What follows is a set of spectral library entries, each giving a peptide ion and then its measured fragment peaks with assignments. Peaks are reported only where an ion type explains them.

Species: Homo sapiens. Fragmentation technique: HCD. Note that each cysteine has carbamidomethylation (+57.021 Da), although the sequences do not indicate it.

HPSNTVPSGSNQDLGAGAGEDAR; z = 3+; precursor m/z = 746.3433
175.119|0.06 (y1)
235.119|0.31 (b2)
246.156|0.37 (y2)
361.182|0.07 (y3)
443.187|0.08 (int. PSGSN)
499.252|0.04 (int. PSNTV)
519.231|0.05 (b5-H2O)
537.242|0.06 (b5)
547.247|0.32 (y5)
571.250|0.11 (int. PSGSNQ)
603.778|0.04 (b12 2+)
608.314|0.09 (a6)
636.309|0.83 (b6)
675.304|0.72 (y7)
792.849|0.07 (y17-NH3 2+)
801.361|0.17 (y17 2+)
803.363|1.00 (y9)
820.390|0.04 (b8)
916.447|0.29 (y10)
946.433|0.04 (b10-H2O)
964.448|0.07 (b10)
1031.473|0.23 (y11)
1078.494|0.04 (b11)
1304.555|0.04 (b13-NH3)
1321.574|0.05 (b13)
Estimated probability: 0.99

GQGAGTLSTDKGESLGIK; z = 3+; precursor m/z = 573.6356
129.066|0.31 (int. GA)
129.102|0.21 (y1-H2O)
130.086|0.11 (y1-NH3)
147.113|0.22 (y1)
169.061|0.41 (b2-NH3)
186.087|0.43 (b2)
201.122|0.13 (int. LS)
226.082|0.09 (b3-NH3)
243.108|0.13 (b3)
317.217|0.13 (y3)
567.806|0.25 (y11 2+)
624.349|0.22 (y12 2+)
674.866|0.13 (y13 2+)
694.375|0.10 (y14-H2O 2+)
738.898|0.22 (y15 2+)
758.407|0.09 (y16-H2O 2+)
767.409|1.00 (y16 2+)
831.494|0.11 (y8)
1047.569|0.13 (y10)
1134.605|0.26 (y11)
Estimated probability: 0.99

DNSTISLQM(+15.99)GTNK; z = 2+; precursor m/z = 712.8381
147.113|0.06 (y1)
202.082|0.05 (a2)
212.066|0.05 (b2-H2O)
213.050|0.10 (b2-NH3)
230.077|0.53 (b2)
261.156|0.11 (y2)
299.099|0.17 (b3-H2O)
317.110|0.05 (b3)
400.146|0.52 (b4-H2O)
419.224|0.17 (y4)
502.263|0.05 (y5-CH4SO)
513.229|0.13 (b5-H2O)
566.258|0.14 (y5)
630.324|0.05 (y6-CH4SO)
676.310|0.06 (y6-H2O)
677.288|0.14 (y6-NH3)
694.314|0.12 (y6)
743.398|0.06 (y7-CH4SO)
807.398|0.15 (y7)
830.435|0.43 (y8-CH4SO)
894.435|1.00 (y8)
943.516|0.18 (y9-CH4SO)
1007.520|0.29 (y9)
1108.556|0.15 (y10)
1195.590|0.10 (y11)
Estimated probability: 0.99

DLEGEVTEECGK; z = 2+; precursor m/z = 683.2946
102.055|0.27 (immonium E)
129.102|0.33 (y1-H2O)
130.086|0.17 (y1-NH3)
147.113|0.30 (y1)
201.123|1.00 (a2)
229.118|0.53 (b2)
243.134|0.06 (int. LE)
358.161|0.07 (b3)
364.164|0.20 (y3)
493.207|0.09 (y4)
622.248|0.08 (y5)
723.300|0.49 (y6)
822.367|0.33 (y7)
1008.428|0.47 (y9)
Estimated probability: 0.99

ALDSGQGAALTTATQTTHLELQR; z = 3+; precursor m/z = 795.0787
157.133|1.00 (a2)
175.119|0.49 (y1)
185.128|0.72 (b2)
200.103|0.26 (int. GAA)
203.066|0.29 (int. DS)
214.155|0.36 (int. LQ-CO)
242.149|0.42 (int. LQ)
243.134|0.24 (int. LE)
300.155|0.41 (b3)
303.177|0.26 (y2)
371.192|0.60 (int. ELQ)
416.262|0.24 (y3)
545.306|0.26 (y4)
658.386|0.29 (y5)
699.870|0.38 (y12 2+)
741.390|0.29 (y13-H2O 2+)
750.390|0.37 (y13 2+)
806.934|0.24 (y14 2+)
842.451|0.27 (y15 2+)
896.493|0.44 (y7)
906.486|0.29 (y17 2+)
997.545|0.42 (y8)
1125.601|0.30 (y9)
1226.647|0.66 (y10)
1297.687|0.37 (y11)
1398.729|0.49 (y12)
1499.781|0.59 (y13)
Estimated probability: 0.99